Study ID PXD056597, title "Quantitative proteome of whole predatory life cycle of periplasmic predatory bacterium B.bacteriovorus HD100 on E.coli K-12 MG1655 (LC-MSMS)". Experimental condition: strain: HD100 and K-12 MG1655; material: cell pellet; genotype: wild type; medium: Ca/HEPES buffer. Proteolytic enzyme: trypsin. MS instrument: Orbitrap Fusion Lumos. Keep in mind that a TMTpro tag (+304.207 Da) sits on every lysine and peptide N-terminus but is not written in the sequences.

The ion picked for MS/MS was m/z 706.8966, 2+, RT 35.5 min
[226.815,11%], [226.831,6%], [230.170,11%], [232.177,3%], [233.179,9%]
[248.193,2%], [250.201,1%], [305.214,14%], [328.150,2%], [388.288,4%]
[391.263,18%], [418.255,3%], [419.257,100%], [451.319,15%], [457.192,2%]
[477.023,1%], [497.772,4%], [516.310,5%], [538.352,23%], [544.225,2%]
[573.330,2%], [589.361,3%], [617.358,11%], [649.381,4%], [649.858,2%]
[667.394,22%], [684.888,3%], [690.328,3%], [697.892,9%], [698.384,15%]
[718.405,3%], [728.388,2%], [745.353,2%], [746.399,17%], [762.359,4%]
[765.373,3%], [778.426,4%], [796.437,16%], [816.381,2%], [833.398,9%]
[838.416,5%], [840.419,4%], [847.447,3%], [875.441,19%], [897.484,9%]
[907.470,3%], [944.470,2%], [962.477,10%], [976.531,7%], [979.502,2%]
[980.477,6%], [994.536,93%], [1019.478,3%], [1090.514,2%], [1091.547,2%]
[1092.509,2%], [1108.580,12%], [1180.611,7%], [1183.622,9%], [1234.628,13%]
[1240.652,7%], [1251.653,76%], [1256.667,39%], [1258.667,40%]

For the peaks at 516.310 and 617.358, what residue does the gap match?
The gap equals 101.048 and corresponds to threonine (T), which has a residue mass of 101.048.

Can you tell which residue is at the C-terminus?
Residue: lysine (K).

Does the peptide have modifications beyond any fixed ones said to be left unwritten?
Negative.

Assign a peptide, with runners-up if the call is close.
NPTEESK (99%)

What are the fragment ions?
[(305.214, "intact tag"), (328.150, "int PTE"), (391.263, "a1"), (419.257, "b1"), (451.319, "y1"), (457.192, "int PTEE"), (497.772, "y6^2"), (516.310, "b2"), (538.352, "y2"), (544.225, "int PTEES"), (589.361, "a3"), (617.358, "b3"), (649.381, "y3-H2O"), (667.394, "y3"), (697.892, "parent-H2O^2"), (698.384, "parent-NH3^2"), (718.405, "a4"), (728.388, "b4-H2O"), (746.399, "b4"), (778.426, "y4-H2O"), (796.437, "y4"), (847.447, "a5"), (875.441, "b5"), (897.484, "y5"), (944.470, "b6-H2O"), (962.477, "b6"), (976.531, "y6-H2O"), (994.536, "y6")]

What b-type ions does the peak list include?
b1, b2, b3, b4, b5 and b6.